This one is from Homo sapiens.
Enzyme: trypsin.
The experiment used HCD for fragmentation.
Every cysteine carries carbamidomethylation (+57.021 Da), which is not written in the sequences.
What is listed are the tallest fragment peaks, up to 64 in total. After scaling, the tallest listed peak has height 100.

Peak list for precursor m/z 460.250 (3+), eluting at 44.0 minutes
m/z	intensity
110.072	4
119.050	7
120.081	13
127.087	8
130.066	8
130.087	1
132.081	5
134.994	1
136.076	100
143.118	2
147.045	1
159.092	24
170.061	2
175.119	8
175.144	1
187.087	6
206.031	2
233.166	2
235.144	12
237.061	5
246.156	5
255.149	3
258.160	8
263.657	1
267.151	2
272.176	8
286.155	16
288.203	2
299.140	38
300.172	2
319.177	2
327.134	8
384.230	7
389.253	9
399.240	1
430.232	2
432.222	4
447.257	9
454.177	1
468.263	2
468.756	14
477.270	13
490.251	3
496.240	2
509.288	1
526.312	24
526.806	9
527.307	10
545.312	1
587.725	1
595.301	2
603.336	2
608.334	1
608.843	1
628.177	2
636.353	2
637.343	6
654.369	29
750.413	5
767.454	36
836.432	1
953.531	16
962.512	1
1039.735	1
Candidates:
1) YYVWLQHTLR (prob. 0.90)
Modifications: none
Elemental formula: C67H95N17O15
Intensity explained: 76%
Protein match: CASP8 and FADD-like apoptosis regulator (CFLAR, O15519)
Residues: 463-472
Protein's organism: Homo sapiens
Observed mass: 1377.728 Da
Residues whose order the peaks leave open: none
Annotated peaks:
110.072	4	immonium H
119.050	7	none
120.081	13	none
127.087	8	none
130.066	8	none
130.087	1	none
132.081	5	none
134.994	1	none
136.076	100	immonium Y
143.118	2	none
147.045	1	none
159.092	24	immonium W
170.061	2	none
175.119	8	y1
175.144	1	none
187.087	6	none
206.031	2	none
233.166	2	none
235.144	12	none
237.061	5	none
246.156	5	none
255.149	3	y4-NH3²⁺
258.160	8	int VW-CO
263.657	1	y4²⁺
267.151	2	none
272.176	8	int WL-CO
286.155	16	int VW
288.203	2	y2
299.140	38	a2
300.172	2	int WL
319.177	2	y5-NH3²⁺
327.134	8	b2
384.230	7	y6²⁺
389.253	9	y3
399.240	1	int VWL
430.232	2	none
432.222	4	none
447.257	9	none
454.177	1	none
468.263	2	y7-H2O²⁺
468.756	14	y7-NH3²⁺
477.270	13	y7²⁺
490.251	3	none
496.240	2	none
509.288	1	y4-NH3
526.312	24	y4
526.806	9	y8²⁺
527.307	10	y8²⁺ M+1
545.312	1	none
587.725	1	none
595.301	2	none
603.336	2	none
608.334	1	y9²⁺
608.843	1	none
628.177	2	none
636.353	2	y5-H2O
637.343	6	y5-NH3
654.369	29	y5
750.413	5	none
767.454	36	y6
836.432	1	none
953.531	16	y7
962.512	1	none
1039.735	1	none